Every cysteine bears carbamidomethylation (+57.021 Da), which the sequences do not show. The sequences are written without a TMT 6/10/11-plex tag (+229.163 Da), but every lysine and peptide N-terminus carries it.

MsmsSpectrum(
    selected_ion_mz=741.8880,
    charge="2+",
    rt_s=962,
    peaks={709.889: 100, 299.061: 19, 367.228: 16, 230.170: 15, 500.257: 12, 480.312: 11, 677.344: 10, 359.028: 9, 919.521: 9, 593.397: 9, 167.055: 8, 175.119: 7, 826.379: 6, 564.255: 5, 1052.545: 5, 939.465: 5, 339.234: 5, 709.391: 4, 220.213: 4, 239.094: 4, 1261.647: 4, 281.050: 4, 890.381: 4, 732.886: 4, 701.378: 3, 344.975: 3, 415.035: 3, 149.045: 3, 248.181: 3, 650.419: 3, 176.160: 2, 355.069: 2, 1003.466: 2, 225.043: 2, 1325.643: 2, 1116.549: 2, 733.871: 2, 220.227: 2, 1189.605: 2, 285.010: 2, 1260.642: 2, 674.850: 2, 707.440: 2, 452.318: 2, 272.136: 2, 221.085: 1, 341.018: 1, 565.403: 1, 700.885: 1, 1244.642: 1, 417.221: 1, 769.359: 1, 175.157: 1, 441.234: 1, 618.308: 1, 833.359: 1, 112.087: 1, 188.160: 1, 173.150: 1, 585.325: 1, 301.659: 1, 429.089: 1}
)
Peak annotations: {"y1 +R": 175.119, "y4 +GAN": 417.221, "y5 +M(ox)": 564.255, "y8 +GPD": 833.359, "y9 +G": 890.381, "y10 +L": 1003.466, "y11 +L": 1116.549, "b1 +H": 367.228, "b2 +L": 480.312, "b3 +L": 593.397, "b4 +G": 650.419, "b5 +G": 707.440, "b7 +PD": 919.521, "y2-NH3": 272.136, "y5-CH4SO": 500.257, "y8-CH4SO": 769.359, "y9-CH4SO": 826.379, "y10-CH4SO": 939.465, "y11-CH4SO": 1052.545, "a1": 339.234, "a2": 452.318, "a3": 565.403, "prec-CH4SO^2": 709.889, "prec-H2O^2": 732.886, "immonium R-NH3": 112.087, "intact tag": 230.170}
Ranking:
  HLLGGPDM(ox)GANR: 0.99
Mods: oxidation on M8
Chemical formula: C59[13C]4H104N19[15N]O19S
Precursor mass error: +0.2 ppm
Explained intensity: 66%
Residues the ladder does not order: P6-D7, G9-N11

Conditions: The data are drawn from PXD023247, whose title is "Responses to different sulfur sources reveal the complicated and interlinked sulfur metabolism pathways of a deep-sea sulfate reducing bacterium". The sample is from Oceanidesulfovibrio marinus. Proteins were proteolysed with trypsin. Precursors were fragmented using HCD; instrument: Q Exactive Plus.